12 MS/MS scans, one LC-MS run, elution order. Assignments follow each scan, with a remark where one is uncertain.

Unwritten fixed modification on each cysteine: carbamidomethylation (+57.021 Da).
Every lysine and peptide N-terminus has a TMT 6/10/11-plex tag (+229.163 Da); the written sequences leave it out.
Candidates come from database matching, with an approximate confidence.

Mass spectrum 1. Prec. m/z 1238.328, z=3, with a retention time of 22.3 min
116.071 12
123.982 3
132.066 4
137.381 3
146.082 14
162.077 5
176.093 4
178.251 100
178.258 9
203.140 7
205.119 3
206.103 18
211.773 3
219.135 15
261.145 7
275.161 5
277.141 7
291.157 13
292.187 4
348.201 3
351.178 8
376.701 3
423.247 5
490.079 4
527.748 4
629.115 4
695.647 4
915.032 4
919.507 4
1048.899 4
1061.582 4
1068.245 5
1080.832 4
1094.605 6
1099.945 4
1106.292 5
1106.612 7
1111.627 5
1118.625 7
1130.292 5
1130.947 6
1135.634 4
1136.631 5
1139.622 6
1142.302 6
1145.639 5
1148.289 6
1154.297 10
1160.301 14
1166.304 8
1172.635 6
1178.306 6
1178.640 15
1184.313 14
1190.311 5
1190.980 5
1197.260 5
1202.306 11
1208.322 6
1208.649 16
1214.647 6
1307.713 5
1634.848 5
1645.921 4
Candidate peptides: no confident match

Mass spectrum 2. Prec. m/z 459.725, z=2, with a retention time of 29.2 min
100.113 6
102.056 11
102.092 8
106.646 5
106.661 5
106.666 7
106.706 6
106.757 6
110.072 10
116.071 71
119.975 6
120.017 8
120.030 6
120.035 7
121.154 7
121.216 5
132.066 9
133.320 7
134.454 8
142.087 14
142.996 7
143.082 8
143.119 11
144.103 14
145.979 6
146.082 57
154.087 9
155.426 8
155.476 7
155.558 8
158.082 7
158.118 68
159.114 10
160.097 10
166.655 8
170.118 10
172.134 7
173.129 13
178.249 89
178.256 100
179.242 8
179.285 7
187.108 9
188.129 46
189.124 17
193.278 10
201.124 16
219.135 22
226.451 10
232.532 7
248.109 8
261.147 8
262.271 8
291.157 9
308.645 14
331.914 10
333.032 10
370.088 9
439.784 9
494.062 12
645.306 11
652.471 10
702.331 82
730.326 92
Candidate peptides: unassigned

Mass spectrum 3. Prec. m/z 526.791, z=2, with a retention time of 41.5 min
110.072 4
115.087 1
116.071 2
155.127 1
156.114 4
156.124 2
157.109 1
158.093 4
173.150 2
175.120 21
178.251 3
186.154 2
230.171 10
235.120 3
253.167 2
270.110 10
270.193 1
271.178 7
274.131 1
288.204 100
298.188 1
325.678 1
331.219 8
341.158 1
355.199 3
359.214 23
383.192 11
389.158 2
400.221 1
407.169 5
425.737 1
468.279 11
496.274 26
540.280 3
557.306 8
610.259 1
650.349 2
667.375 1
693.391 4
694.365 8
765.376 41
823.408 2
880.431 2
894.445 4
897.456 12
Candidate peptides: {"EHPGDIR": "confident, 98%"}
Theoretical neutral mass: 1051.5613 Da
Explained intensity: 85%
Cleavages seen: 5 of 6
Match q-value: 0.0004
Species: Desulfitobacterium hafniense
Fragment ions: y1 (175.120), y2 (288.204), y5 (557.306), y6 (694.365), b1 (359.214), b2 (496.274), b4 (650.349), b4++ (325.678), b5 (765.376), b5++ (383.192), y1-H2O (157.109), y1-NH3 (158.093), y2-H2O (270.193), y2-NH3 (271.178), y5-NH3 (540.280), a1 (331.219), a2 (468.279), internal HP (235.120), internal PGD (270.110), internal HPGD (407.169), Imm-H (110.072), intact tag (230.171)

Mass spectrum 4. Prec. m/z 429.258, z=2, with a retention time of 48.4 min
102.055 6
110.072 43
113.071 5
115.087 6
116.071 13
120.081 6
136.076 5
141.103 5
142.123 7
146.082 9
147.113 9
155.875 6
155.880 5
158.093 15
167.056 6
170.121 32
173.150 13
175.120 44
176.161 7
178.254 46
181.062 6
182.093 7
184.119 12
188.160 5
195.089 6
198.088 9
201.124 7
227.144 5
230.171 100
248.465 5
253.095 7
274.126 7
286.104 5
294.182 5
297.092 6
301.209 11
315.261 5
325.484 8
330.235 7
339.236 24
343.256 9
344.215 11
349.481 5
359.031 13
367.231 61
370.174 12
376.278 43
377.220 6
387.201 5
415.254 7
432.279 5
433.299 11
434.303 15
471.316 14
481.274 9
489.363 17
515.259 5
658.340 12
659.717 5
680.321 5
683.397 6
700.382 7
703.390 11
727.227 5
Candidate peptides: no reliable match

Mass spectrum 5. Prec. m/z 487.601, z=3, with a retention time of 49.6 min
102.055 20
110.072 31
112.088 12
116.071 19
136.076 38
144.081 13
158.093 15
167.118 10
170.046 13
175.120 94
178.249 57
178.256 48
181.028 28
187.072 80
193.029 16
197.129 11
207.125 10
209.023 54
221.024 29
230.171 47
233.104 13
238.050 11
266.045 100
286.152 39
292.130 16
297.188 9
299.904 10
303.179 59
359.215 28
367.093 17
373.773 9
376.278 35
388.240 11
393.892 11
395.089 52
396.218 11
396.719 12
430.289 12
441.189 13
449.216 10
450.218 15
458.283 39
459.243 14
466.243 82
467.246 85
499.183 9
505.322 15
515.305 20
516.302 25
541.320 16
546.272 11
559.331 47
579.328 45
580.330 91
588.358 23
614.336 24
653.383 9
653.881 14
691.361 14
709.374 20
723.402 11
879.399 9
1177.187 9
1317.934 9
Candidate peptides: not identified

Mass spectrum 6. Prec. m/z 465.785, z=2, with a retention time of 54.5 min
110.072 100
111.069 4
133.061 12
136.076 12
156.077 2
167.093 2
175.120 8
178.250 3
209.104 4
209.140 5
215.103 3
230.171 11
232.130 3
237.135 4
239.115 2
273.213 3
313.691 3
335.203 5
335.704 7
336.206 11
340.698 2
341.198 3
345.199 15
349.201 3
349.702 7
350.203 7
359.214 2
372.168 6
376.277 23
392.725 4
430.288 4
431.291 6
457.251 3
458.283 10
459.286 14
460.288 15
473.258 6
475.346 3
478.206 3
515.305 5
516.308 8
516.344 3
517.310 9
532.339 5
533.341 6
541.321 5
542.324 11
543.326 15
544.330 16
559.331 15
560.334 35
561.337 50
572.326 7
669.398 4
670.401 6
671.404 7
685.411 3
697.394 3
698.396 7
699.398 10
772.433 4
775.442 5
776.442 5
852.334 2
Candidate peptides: {"GEGVLAR": "possible, 40%"}
Fragment ions: y1 (175.120), b3 (473.258), b4 (572.326), b5 (685.411), y6-H2O++ (313.691), a4 (544.330), intact tag (230.171)

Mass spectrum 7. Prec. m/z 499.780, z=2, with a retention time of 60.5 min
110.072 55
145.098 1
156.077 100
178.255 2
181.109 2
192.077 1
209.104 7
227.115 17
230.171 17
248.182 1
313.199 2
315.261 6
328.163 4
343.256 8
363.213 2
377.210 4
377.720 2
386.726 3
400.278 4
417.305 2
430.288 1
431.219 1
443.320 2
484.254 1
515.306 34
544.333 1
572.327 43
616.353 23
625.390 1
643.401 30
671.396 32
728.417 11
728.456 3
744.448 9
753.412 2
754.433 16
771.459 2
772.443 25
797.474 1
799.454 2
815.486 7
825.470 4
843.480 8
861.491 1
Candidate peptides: not identified

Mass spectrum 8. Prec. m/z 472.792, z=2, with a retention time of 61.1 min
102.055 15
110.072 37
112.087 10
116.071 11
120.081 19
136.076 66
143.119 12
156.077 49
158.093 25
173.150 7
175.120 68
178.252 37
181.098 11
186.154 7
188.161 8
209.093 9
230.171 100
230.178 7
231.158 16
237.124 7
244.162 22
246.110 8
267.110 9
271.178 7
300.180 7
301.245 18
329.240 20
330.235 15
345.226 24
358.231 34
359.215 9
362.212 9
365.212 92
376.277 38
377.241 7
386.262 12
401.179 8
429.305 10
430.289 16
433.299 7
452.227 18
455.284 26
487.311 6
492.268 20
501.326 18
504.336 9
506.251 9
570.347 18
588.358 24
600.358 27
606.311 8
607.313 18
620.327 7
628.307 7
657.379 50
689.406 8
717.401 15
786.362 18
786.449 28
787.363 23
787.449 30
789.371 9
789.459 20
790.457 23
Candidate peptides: unidentified

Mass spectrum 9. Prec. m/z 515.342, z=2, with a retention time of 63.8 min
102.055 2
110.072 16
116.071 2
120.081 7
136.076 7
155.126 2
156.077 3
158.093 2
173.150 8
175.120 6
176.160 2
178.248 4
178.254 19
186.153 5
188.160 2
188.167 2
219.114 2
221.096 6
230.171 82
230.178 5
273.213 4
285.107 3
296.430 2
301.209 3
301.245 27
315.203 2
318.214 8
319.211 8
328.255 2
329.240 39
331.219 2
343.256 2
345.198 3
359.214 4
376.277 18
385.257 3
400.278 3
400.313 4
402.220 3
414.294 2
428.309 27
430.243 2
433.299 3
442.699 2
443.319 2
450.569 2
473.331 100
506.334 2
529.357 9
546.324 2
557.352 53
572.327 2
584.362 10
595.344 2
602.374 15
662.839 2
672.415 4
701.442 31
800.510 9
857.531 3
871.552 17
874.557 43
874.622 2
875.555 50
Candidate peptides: {"VVTGIRR": "possible, 55%"}
Fragment ions: y1 (175.120), y2 (331.219), y5 (602.374), y6 (701.442), b1 (329.240), b2 (428.309), b3 (529.357), y1-NH3 (158.093), y5-H2O (584.362), a1 (301.245), a2 (400.313), p-H2O++ (506.334), intact tag (230.171)

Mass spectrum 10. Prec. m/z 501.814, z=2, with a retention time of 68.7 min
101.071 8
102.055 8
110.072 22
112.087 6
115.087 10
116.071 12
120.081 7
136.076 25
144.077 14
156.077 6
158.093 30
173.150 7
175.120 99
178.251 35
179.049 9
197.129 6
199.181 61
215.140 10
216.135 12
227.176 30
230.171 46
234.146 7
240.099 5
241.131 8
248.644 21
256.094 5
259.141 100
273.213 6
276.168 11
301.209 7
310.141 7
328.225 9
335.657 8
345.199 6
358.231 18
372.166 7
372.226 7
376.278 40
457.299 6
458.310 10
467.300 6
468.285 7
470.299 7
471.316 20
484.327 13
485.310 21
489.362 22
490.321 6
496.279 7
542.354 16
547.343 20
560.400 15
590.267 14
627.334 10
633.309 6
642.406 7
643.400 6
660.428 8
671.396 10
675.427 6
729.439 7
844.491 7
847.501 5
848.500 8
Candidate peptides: {"AVLESVR": "possible, 40%"}
Fragment ions: y1 (175.120), b1 (301.209), b4 (642.406), b5 (729.439), y1-NH3 (158.093), a1 (273.213), Imm-E (102.055), Imm-R-NH3 (112.087), intact tag (230.171)

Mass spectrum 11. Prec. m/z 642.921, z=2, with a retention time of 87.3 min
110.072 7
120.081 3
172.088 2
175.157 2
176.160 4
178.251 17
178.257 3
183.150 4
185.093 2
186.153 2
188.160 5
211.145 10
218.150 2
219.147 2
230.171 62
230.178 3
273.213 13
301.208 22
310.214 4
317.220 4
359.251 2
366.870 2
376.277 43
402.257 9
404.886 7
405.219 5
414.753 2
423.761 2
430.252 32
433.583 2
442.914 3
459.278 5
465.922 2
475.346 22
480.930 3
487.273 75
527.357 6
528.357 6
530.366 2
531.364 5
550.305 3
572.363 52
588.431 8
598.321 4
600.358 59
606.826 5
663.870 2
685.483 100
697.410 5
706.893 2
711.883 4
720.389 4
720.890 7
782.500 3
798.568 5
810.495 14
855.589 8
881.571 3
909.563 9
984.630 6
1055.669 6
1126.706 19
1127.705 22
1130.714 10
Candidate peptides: {"AEGIPLVK": "confident, 99%"}
Theoretical neutral mass: 1283.8219 Da
Explained intensity: 75%
Cleavages seen: 7 of 7
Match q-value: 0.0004
Species: Desulfitobacterium hafniense
Fragment ions: y1 (376.277), y2 (475.346), y3 (588.431), y4 (685.483), y5 (798.568), y6 (855.589), y7 (984.630), b1 (301.208), b2 (430.252), b3 (487.273), b4 (600.358), b5 (697.410), b6 (810.495), b7 (909.563), y1-NH3 (359.251), a1 (273.213), a2 (402.257), a3 (459.278), a4 (572.363), a6 (782.500), a7 (881.571), internal IP-CO (183.150), internal IP (211.145), internal PLV (310.214), intact tag (230.171)

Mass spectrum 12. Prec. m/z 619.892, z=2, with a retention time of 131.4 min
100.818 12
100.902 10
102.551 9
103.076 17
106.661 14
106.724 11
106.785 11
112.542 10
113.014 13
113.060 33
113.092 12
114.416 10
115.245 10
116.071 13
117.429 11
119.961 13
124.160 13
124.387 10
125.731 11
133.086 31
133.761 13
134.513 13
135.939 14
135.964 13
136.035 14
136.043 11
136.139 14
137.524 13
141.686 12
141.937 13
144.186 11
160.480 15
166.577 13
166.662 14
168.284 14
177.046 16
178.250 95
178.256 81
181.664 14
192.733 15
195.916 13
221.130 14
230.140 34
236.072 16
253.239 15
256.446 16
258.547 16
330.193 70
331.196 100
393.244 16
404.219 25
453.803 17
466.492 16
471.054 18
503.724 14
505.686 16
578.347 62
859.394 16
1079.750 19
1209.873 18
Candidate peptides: unknown

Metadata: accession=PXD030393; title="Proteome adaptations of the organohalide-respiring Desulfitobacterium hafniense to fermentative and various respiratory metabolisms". The material is from Desulfitobacterium hafniense DCB-2. Sample conditions: strain: DCB-2; material: cells; extract: OFF-Gel peptide fraction; fraction: 04. The peptides result from digestion with trypsin. Peptides were fragmented with HCD and the spectra were recorded on Orbitrap Fusion Lumos.